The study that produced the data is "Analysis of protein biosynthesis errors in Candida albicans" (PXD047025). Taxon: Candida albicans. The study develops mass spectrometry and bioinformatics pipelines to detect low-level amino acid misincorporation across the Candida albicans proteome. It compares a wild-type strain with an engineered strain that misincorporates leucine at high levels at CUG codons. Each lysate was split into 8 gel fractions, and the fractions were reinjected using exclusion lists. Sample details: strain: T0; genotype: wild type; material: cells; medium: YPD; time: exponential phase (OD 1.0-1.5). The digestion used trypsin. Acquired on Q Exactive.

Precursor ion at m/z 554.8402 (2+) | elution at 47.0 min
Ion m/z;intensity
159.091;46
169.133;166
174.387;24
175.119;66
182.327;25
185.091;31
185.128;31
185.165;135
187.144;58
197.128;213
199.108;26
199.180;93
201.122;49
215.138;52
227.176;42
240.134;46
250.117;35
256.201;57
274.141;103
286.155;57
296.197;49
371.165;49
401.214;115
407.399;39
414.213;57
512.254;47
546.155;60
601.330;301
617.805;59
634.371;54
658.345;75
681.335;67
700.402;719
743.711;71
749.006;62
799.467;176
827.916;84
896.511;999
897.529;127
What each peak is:
m/z 175.119: y1
m/z 401.214: y3
m/z 601.330: y5
m/z 700.402: y6
m/z 799.467: y7
m/z 896.511: y8
m/z 185.165: a2
m/z 169.133: int. PV-CO
m/z 197.128: int. PV
m/z 201.122: int. SI
m/z 296.197: int. PVV
Sequence: VIPVVSIPER [high, 99%]
Protein: Glutamate dehydrogenase (GDH3, A0A1D8PMH8)
Position in protein: 35-44
Species: Candida albicans
Measured neutral mass: 1107.666 Da